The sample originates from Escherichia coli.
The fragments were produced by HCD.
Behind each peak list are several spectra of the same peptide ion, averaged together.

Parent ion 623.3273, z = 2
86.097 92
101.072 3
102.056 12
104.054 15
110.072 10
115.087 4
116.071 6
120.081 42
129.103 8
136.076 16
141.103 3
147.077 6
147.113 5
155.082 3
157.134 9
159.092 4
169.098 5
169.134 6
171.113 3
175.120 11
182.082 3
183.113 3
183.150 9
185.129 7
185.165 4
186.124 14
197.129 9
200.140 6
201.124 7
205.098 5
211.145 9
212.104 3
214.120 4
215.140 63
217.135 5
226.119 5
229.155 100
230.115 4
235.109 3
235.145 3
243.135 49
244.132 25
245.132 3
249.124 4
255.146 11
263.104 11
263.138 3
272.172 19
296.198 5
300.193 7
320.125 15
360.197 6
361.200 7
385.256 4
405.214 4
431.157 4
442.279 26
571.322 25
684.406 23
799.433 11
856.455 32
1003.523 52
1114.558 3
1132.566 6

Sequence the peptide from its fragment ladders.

The precursor ion (m/z 623.3273, charge 2+) has a neutral mass of 1244.640 Da.

Here is the y series, read from the C-terminus and starting from water plus a proton (19.018):
y1 175.120: +156.102 = R
y2 272.172: +97.052 = P
y3 385.256: +113.084 = L/I
y4 442.279: +57.023 = G
y5 571.322: +129.043 = E
y6 684.406: +113.084 = L/I
y7 799.433: +115.027 = D
y8 856.455: +57.022 = G
y9 1003.523: +147.068 = F
y10 1132.566: +129.043 = E
MH+ minus the last y ion: 113.08 = L/I

Calculated mass 1244.640 Da; matched peptide LEFGDIEGLPR. Telling L from I takes more than these masses.

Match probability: 99%
Peak labels:
imm. L/I: 86.097
a2: 215.140
y9: 1003.523
b2: 243.135
imm. F: 120.081
y8: 856.455
y4: 442.279
y5: 571.322
y6: 684.406
y2: 272.172
FGD internal: 320.125
imm. E: 102.056
y7: 799.433
y1: 175.120
y2-NH3: 255.146
LP internal: 211.145
LP-CO internal: 183.150
y10: 1132.566
FG internal: 205.098
y3: 385.256
GL internal: 171.113
y10-H2O: 1114.558